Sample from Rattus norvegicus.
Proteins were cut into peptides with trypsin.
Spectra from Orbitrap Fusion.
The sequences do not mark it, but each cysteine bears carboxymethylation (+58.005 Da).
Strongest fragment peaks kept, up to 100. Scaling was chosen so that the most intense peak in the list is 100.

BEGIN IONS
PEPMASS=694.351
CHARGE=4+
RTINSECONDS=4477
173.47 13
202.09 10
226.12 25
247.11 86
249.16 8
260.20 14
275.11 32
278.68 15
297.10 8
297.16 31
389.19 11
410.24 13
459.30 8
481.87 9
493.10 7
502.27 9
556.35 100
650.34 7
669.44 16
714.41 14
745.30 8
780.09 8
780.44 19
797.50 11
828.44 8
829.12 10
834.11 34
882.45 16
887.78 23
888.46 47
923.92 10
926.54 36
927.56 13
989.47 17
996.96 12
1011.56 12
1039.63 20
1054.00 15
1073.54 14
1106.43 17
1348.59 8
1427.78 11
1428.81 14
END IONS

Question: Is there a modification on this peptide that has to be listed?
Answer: No.

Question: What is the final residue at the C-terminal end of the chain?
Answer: Lysine, written K.

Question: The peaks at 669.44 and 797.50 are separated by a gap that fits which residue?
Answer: They sit 128.06 apart, and that matches glutamine (Q) (residue mass 128.06).

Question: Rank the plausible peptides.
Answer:
* LCYNSNHESLKPQYLEQLPAQLK (prob. 99%)

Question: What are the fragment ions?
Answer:
internal PQ: 226.12
a2: 247.11
y2: 260.20
b2: 275.11
y5++: 278.68
internal PAQ: 297.16
internal PQY: 389.19
internal QLPA: 410.24
y4: 459.30
internal PQYL: 502.27
y5: 556.35
y6: 669.44
y12++: 714.41
y7: 797.50
y21+++: 834.11
y22+++: 887.78
y8: 926.54
b16++: 989.47
y17++: 1011.56
y9: 1039.63
b9: 1106.43

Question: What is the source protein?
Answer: Glutathione S-transferase Mu 5 (Gstm5, Q9Z1B2), residues 118 to 140.